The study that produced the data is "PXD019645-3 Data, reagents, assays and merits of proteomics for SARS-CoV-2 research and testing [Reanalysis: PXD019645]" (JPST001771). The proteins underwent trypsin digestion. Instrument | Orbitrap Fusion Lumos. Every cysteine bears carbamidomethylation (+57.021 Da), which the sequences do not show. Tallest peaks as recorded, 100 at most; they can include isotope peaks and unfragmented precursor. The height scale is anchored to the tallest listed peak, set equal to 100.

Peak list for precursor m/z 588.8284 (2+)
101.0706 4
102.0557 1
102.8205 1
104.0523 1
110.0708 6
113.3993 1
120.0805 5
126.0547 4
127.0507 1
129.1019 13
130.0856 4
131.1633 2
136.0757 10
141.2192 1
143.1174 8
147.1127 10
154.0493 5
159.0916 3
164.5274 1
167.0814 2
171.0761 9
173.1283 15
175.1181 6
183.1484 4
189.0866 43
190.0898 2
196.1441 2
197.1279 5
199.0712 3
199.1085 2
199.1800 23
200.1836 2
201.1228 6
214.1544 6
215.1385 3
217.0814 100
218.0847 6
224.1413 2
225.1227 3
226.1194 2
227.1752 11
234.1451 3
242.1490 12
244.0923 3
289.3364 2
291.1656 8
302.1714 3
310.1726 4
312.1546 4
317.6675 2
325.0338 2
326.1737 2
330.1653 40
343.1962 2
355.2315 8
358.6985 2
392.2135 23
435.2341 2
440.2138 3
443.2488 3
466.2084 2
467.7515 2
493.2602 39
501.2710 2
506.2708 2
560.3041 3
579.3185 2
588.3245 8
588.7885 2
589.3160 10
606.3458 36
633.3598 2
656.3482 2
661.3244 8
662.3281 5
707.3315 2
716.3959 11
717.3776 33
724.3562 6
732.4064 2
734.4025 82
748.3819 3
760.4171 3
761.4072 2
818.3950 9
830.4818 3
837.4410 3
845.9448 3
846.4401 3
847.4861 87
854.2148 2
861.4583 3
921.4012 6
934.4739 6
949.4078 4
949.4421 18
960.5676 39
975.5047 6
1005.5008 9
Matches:
1) SEIIQITTGSK (firm, 99%)
PTMs: none
Theoretical neutral mass: 1175.6398 Da
Precursor error: +2.1 ppm
Matched intensity: 72%
Order not shown by the fragments: S1-E2
Marked peaks: imm(Q) = 101.07; imm(E) = 102.06; y1-H2O = 129.10; y1-NH3 = 130.09; y1 = 147.11; a2 = 189.09; a2 M+1 = 190.09; internal-IT-H2O = 197.13; b2-H2O = 199.07; internal-II-CO = 199.18; internal-II-CO M+1 = 200.18; internal-IQ-CO = 214.15; internal-IT = 215.14; b2 = 217.08; b2 M+1 = 218.08; internal-II = 227.18; y2 = 234.15; internal-IQ = 242.15; y3 = 291.17; a3 = 302.17; b3-H2O = 312.15; b3 = 330.17; internal-QIT = 343.20; internal-IIQ = 355.23; y7-H2O++ = 358.70; y4 = 392.21; b4 = 443.25; y5 = 493.26; y6 = 606.35; y7-H2O = 716.40; y7-NH3 = 717.38; y7 = 734.40; y8 = 847.49; y9 = 960.57